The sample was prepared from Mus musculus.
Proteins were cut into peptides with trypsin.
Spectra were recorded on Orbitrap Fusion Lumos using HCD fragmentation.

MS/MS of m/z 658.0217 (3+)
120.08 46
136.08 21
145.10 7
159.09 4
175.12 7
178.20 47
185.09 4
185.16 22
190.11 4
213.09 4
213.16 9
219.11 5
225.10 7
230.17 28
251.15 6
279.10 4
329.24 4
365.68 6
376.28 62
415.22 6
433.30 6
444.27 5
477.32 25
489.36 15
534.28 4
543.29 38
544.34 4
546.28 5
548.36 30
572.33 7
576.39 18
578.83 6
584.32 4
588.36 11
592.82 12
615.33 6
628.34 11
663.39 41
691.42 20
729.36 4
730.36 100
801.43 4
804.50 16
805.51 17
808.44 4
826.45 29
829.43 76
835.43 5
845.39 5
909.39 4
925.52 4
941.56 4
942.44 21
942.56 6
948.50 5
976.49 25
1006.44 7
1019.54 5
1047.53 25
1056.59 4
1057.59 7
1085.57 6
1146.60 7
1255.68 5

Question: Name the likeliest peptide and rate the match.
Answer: [TMT6plex]-VDGNDVFAVYN[Deamidated]ATK[TMT6plex] [99%]

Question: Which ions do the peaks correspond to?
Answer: imm F = 120.08 | imm Y = 136.08 | int FA = 219.11 | whole tag = 230.17 | int YN[Deamidated] = 279.10 | b1 = 329.24 | y1 = 376.28 | b2 = 444.27 | y2 = 477.32 | y3 = 548.36 | b4 = 615.33 | y4 = 663.39 | b5 = 730.36 | a6 = 801.43 | y5-H2O = 808.44 | y5 = 826.45 | b6 = 829.43 | y6 = 925.52 | a7 = 948.50 | b7 = 976.49 | a8 = 1019.54 | b8 = 1047.53 | b9 = 1146.60

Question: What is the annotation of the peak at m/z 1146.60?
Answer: The ion b9 accounts for m/z 1146.60: the first 9 residues (VDGNDVFAV), charge 1+.

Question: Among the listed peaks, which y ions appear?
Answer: y1, y2, y3, y4, y5 and y6.